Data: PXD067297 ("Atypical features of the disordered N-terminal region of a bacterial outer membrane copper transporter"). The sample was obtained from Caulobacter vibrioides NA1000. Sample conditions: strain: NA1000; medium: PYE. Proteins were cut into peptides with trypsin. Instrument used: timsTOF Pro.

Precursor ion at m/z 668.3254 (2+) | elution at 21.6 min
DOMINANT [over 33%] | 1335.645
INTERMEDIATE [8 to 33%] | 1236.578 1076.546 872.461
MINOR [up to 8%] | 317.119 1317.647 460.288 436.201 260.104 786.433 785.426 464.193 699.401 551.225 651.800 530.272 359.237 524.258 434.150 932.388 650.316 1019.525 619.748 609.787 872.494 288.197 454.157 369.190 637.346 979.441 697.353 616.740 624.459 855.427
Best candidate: VC[+57.0215]GFSSTHTALR, secure
Elemental formula: C56H90N18O18S
Theoretical neutral mass: 1334.6401 Da
Intensity explained: 85%
Bond coverage: 7 of 11
Protein match: DUF3052 domain-containing protein (CCNA_02657, A0A0H3CB58)
Protein positions: 180-191
Neutral mass: 1334.636 Da
Order not shown by the fragments: S6-H8, A10-R12
Fragment ions: b2 = 260.104, y3 = 359.237, a4 = 436.201, y4 = 460.288, b4 = 464.193, y10-NH3++ = 530.272, b5 = 551.225, y11-H2O++ = 609.787, y7 = 785.426, y7 isotope = 786.433, y8-NH3 = 855.427, y8 = 872.461, y9 = 1019.525, y10 = 1076.546, y11 = 1236.578, precursor = 1335.645